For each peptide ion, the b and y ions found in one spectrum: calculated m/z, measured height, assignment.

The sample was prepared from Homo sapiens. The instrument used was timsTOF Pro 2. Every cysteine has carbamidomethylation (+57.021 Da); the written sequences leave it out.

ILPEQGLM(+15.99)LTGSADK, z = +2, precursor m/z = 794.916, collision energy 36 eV
420.209 <100> <y4>, 453.271 <12> <b4>, 477.230 <81> <y5>, 578.278 <48> <y6>, 581.329 <82> <b5>, 691.362 <87> <y7>, 838.398 <23> <y8>, 951.482 <93> <y9>
1008.503 <21> <y10>, 1136.562 <48> <y11>, 1265.604 <24> <y12>, 1362.657 <23> <y13>

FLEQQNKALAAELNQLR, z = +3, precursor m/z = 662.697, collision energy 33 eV
261.160 <20> <b2>, 288.203 <12> <y2>, 322.198 <7> <y5^2>, 386.719 <4> <y6^2>, 390.202 <19> <b3>, 416.262 <17> <y3>, 422.238 <11> <y7^2>, 444.732 <11> <b7^2>
457.756 <10> <y8^2>, 480.251 <45> <b8^2>, 514.298 <25> <y9^2>, 518.261 <13> <b4>, 530.305 <55> <y4>, 536.793 <19> <b9^2>, 549.817 <4> <y10^2>, 572.311 <17> <b10^2>
607.830 <24> <b11^2>, 613.864 <19> <y11^2>, 643.389 <79> <y5>, 646.320 <14> <b5>, 670.886 <14> <y12^2>, 672.351 <15> <b12^2>, 728.893 <11> <b13^2>, 734.915 <13> <y13^2>
760.362 <14> <b6>, 772.431 <81> <y6>, 785.915 <8> <b14^2>, 798.944 <47> <y14^2>, 843.468 <100> <y7>, 849.944 <7> <b15^2>, 863.466 <56> <y15^2>, 888.457 <14> <b7>
906.486 <6> <b16^2>, 914.505 <97> <y8>, 920.008 <42> <y16^2>, 959.495 <52> <b8>, 1027.589 <26> <y9>, 1072.579 <22> <b9>, 1098.627 <18> <y10>, 1143.616 <11> <b10>
1214.653 <6> <b11>, 1226.722 <6> <y11>, 1340.765 <9> <y12>, 1343.695 <6> <b12>, 1468.823 <2> <y13>

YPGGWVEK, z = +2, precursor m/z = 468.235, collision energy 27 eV
276.155 <10> <y2>, 375.224 <15> <y3>, 561.246 <7> <b5>, 561.303 <13> <y4>, 618.325 <9> <y5>, 660.314 <10> <b6>, 675.346 <61> <y6>, 772.399 <100> <y7>
789.357 <5> <b7>

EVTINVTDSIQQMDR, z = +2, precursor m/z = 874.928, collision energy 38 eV
229.118 <95> <b2>, 330.166 <13> <b3>, 421.186 <70> <y3>, 443.250 <93> <b4>, 549.245 <80> <y4>, 557.293 <75> <b5>, 656.361 <100> <b6>, 677.304 <81> <y5>
757.409 <50> <b7>, 790.388 <50> <y6>, 872.436 <56> <b8>, 877.420 <74> <y7>, 959.468 <27> <b9>, 992.447 <15> <y8>, 1093.494 <61> <y9>, 1192.563 <25> <y10>
1200.611 <12> <b11>, 1306.606 <89> <y11>, 1328.669 <24> <b12>, 1419.690 <50> <y12>, 1520.737 <25> <y13>

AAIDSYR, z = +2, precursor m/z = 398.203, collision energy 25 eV
338.182 <22> <y2>, 425.214 <27> <y3>, 458.225 <21> <b5>, 540.241 <67> <y4>, 621.288 <21> <b6>, 653.325 <100> <y5>, 724.362 <28> <y6>

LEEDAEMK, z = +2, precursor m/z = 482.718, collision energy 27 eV
243.134 <9> <b2>, 278.153 <9> <y2>, 407.196 <20> <y3>, 478.233 <11> <y4>, 487.203 <6> <b4>, 558.241 <16> <b5>, 593.260 <20> <y5>, 687.283 <4> <b6>
722.303 <100> <y6>, 818.324 <10> <b7>, 851.345 <30> <y7>

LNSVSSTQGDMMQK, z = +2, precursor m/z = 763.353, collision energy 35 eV
406.212 <100> <y3>, 537.252 <49> <y4>, 652.279 <65> <y5>, 709.301 <53> <y6>, 817.405 <51> <b8>, 938.407 <76> <y8>, 1112.471 <45> <y10>, 1298.572 <27> <y12>

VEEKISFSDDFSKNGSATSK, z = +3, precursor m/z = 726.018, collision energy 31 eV
229.118 <59> <b2>, 486.256 <54> <b4>, 571.278 <91> <y11^2>, 575.767 <76> <b10^2>, 599.340 <12> <b5>, 664.326 <96> <y7>, 789.358 <100> <y15^2>, 833.440 <48> <b7>
845.900 <81> <y16^2>, 879.453 <12> <y9>, 909.947 <77> <y17^2>, 974.468 <63> <y18^2>, 1015.471 <11> <b19^2>

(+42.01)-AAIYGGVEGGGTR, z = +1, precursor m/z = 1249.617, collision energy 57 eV
298.176 <95> <b3>, 447.231 <51> <y5>, 576.274 <100> <y6>, 674.351 <66> <b7>

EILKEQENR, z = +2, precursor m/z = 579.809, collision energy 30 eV
243.134 <3> <b2>, 289.162 <14> <y2>, 356.218 <8> <b3>, 418.204 <8> <y3>, 484.313 <4> <b4>, 546.263 <24> <y4>, 613.356 <11> <b5>, 675.306 <100> <y5>
741.414 <4> <b6>, 803.401 <38> <y6>, 870.457 <11> <b7>, 916.485 <52> <y7>, 984.500 <4> <b8>